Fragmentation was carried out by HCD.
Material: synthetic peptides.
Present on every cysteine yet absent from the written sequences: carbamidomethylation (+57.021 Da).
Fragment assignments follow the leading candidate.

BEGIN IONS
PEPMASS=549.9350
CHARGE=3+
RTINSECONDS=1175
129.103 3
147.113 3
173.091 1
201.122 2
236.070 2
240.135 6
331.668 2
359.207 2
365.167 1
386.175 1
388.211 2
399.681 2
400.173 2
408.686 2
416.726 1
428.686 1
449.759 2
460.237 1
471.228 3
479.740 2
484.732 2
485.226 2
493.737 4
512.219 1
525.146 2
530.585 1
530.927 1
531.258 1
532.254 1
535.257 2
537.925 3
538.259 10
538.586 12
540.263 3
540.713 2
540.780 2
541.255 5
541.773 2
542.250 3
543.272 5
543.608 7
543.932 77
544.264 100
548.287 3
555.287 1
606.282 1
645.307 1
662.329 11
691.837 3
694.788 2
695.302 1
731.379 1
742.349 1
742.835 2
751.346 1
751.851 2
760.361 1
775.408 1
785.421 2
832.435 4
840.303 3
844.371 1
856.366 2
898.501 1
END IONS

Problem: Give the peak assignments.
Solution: 147.113 is y(1) | 548.287 is y(4) | 662.329 is y(5) | 331.668 is y(5)(2+) | 775.408 is y(6) | 388.211 is y(6)(2+) | 832.435 is y(7) | 416.726 is y(7)(2+) | 460.237 is y(8)(2+) | 541.773 is y(9)(2+) | 691.837 is y(12)(2+) | 760.361 is y(13)(2+) | 365.167 is b(6)(2+) | 408.686 is b(7)(2+) | 493.737 is b(9)(2+) | 751.346 is b(13)(2+) | 129.103 is y(1)-H2O | 531.258 is y(4)-NH3 | 645.307 is y(5)-NH3 | 751.851 is y(13)-NH3(2+) | 399.681 is b(7)-H2O(2+) | 400.173 is b(7)-NH3(2+) | 856.366 is b(8)-NH3 | 428.686 is b(8)-NH3(2+) | 484.732 is b(9)-H2O(2+) | 485.226 is b(9)-NH3(2+) | 542.250 is b(10)-NH3(2+) | 606.282 is b(11)-NH3(2+) | 742.349 is b(13)-H2O(2+) | 742.835 is b(13)-NH3(2+) | 543.932 is precursor-H2O(3+) | 544.264 is precursor-NH3(3+)

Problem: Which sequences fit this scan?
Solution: QHKGDYSGLNQCLK
Match probability: 99%
Other possibilities: none found

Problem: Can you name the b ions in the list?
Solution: b6, b7, b9 and b13.

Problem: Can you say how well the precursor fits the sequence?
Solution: The expected m/z is 549.9351, making the error -0.2 ppm.